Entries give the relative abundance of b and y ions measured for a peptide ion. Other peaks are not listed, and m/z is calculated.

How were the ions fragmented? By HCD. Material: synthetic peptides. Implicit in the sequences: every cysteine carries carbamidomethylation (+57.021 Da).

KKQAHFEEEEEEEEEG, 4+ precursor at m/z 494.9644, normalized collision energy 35
129.102 52 b2^2
205.082 9 y2
257.197 6 b2
297.180 2 b5^2
334.124 2 y3
370.714 6 b6^2
385.256 4 b3
435.235 18 b7^2
456.293 7 b4
462.549 2 b11^3
499.756 58 b8^2
505.563 2 b12^3
564.278 100 b9^2
592.210 2 y5
593.352 14 b5
628.799 93 b10^2
693.320 76 b11^2
757.842 73 b12^2
822.363 40 b13^2
869.463 8 b7
886.884 10 b14^2
998.505 5 b8
1127.548 4 b9
1256.591 2 b10

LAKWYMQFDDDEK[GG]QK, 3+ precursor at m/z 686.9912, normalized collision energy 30
147.113 25 y1
185.128 21 b2
275.171 11 y2
313.223 11 b3
397.207 5 b6^2
461.236 11 b7^2
496.220 7 y7^2
499.303 22 b4
517.309 28 y3
569.754 17 y8^2
646.352 31 y4
662.366 40 b5
699.304 9 y10^2
761.379 39 y5
793.407 43 b6
873.875 10 y12^2
876.406 67 y6
921.465 28 b7
937.923 30 y13^2
973.441 39 y14^2
991.433 100 y7
1138.501 77 y8
1266.560 5 y9
1397.600 6 y10

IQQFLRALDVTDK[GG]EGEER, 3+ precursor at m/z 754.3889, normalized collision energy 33
175.119 23 y1
242.150 30 b2
304.162 20 y2
370.208 8 b3
393.735 6 b6^2
429.253 4 b7^2
431.207 8 y6^2
433.204 3 y3
488.720 4 y7^2
490.226 38 y4
539.244 5 y8^2
543.309 9 b9^2
619.268 36 y5
816.403 8 y13^2
857.499 6 b7
861.406 45 y6
872.945 11 y14^2
946.479 36 y15^2
976.433 30 y7
1010.508 100 y16^2
1074.538 23 y17^2
1077.481 31 y8
1085.610 35 b9
1176.549 14 y9
1184.679 6 b10
1291.576 9 y10
1400.753 6 b12